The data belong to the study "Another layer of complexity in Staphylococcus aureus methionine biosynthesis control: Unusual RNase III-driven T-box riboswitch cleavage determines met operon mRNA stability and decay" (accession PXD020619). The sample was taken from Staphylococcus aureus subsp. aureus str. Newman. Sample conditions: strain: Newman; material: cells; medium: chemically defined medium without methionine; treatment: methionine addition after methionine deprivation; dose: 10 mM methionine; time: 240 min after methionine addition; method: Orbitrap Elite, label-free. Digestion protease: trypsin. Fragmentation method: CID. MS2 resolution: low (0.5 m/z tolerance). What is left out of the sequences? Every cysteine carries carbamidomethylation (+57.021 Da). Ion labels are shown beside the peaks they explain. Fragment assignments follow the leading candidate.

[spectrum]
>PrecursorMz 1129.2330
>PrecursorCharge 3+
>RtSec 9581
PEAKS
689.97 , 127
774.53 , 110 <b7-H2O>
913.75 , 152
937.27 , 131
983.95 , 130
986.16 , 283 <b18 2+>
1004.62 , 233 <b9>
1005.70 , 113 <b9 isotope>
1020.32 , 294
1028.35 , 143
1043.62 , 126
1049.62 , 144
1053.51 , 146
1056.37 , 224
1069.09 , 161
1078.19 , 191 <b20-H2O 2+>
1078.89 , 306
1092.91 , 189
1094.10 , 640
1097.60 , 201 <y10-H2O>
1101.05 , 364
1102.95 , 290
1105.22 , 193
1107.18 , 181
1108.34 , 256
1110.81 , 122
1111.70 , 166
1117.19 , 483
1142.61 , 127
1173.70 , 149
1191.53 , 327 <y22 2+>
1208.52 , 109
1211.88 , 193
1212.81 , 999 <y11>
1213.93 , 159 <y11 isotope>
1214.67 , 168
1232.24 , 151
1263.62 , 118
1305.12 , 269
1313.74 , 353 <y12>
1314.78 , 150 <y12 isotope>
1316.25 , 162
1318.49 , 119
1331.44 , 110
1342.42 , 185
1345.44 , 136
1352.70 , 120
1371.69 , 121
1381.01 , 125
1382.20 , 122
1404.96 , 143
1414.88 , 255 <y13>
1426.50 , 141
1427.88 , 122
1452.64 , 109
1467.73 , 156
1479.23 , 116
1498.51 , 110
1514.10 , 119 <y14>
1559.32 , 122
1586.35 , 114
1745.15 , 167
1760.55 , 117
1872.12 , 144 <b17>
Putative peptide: FGSGWAWLVVNNGQLEIVTTPNQDNPLTEGK picked at isotope +1 (20%); or FGSGWAWLVVNN(+0.98)GQLEIVTTPNQDNPLTEGK (20%); or FGSGWAWLVVNNGQ(+0.98)LEIVTTPNQDNPLTEGK (10%); or none of these (50%)
Measured neutral mass: 3384.677 Da (M+1 peak)